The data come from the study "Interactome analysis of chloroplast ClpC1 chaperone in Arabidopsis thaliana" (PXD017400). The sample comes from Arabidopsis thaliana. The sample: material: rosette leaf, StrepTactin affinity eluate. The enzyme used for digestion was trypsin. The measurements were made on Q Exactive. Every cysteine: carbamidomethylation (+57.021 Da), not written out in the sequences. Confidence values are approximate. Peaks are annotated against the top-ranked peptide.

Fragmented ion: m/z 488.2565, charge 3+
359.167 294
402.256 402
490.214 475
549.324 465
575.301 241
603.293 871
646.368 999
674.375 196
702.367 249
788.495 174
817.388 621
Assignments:
549.324,y5
646.368,y6 +P
359.167,b3 +RSD
490.214,b4 +M
603.293,b5 +L
702.367,b6 +V
817.388,b7 +D
575.301,a5
Proposed peptide: RSDMLVDPFGIGR [99%]
Modifications: none
Formula: C63H103N19O19S
Error: +5.4 ppm
Matched intensity: 85%
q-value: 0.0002
Observed mass: 1461.748 Da
Residues the ladder does not order: R1-D3, F9-R13